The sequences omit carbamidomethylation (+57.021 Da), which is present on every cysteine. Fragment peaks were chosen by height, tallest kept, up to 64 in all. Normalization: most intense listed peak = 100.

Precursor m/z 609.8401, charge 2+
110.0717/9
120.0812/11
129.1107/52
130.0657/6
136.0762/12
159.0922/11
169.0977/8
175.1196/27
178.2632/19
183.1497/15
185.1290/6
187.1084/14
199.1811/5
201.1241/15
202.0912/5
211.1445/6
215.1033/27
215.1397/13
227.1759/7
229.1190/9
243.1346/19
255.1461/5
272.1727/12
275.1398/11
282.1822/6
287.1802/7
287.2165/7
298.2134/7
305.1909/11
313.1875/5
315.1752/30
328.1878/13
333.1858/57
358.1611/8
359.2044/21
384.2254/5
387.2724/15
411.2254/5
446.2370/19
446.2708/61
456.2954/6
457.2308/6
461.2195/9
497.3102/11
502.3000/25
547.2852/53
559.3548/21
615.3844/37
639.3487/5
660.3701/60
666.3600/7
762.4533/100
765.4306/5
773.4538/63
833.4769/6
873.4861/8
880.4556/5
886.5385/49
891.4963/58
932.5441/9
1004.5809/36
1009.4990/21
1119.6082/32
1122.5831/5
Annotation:
175.1196 y1
387.2724 y3
502.3000 y4
615.3844 y5
762.4533 y6
891.4963 y7
1004.5809 y8
1119.6082 y9
215.1033 b2
328.1878 b3
457.2308 b4
873.4861 y7-H2O
187.1084 a2
358.1611 int DLE
120.0812 imm(F)
Peptide call: VDLEFIDLVR (prob. 0.99)
Mods: none | Formula: C56H91N13O17 | Theoretical neutral mass: 1217.6656 Da | Explained intensity: 34% | Bonds covered: 8 of 9 | Protein: Pilus assembly protein (RHE_PE00311, Q2K0V2) | Protein positions: 206-215 | Species: Rhizobium etli | Precursor neutral mass: 1217.666 Da | Order taken from the database: L8-V9

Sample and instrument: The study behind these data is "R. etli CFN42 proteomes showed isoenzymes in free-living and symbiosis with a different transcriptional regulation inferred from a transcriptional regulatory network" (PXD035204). The sample was obtained from Rhizobium etli CFN 42. The sample: strain: CFN42; material: free-living cells; setting: free-living culture; time: 6 h growth; medium: minimal medium with ammonium chloride and succinate. The digesting enzyme was trypsin. Recorded with HCD fragmentation (instrument: LTQ).